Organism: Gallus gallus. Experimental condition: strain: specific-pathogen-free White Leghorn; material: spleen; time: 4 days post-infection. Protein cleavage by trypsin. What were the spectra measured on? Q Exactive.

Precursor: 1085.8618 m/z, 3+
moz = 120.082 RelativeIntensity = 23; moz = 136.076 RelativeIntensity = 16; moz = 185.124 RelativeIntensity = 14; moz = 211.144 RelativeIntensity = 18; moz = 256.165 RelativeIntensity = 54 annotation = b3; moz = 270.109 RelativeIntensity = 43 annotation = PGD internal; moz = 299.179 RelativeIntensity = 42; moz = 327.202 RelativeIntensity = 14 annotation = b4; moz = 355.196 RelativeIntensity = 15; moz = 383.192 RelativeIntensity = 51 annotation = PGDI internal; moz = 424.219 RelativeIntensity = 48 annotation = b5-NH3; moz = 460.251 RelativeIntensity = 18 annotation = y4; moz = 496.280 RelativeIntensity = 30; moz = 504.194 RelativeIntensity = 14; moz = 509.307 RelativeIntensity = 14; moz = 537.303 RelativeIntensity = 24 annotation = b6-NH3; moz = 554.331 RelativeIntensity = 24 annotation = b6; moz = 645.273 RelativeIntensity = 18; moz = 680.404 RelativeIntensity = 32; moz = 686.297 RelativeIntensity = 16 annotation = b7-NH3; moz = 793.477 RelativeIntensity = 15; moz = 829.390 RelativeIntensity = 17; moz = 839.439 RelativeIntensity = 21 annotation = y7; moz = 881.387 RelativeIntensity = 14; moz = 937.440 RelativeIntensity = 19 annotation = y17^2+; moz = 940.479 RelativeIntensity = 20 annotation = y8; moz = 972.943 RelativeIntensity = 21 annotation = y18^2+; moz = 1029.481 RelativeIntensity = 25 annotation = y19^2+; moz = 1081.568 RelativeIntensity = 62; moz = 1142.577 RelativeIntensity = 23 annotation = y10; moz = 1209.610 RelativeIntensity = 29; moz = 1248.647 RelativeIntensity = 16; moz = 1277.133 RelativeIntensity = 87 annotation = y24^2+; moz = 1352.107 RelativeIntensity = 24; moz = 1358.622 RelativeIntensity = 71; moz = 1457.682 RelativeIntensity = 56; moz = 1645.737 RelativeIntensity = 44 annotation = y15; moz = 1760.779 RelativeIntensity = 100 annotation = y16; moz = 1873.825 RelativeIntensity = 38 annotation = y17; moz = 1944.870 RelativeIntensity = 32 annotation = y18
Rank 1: AALANLC[+45.9877]PGDIILAIN[+0.9840]GESTEAMTHLEAQNK
Match probability: 90%
Mods: methylthio (MMTS) blocking on C7 and deamidation on N16
Molecular formula: C137H227N37O48S3
Error: +0.4 ppm
Explained intensity: 57%
Backbone bonds with an ion: 13 of 30
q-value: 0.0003
Precursor neutral mass: 3254.564 Da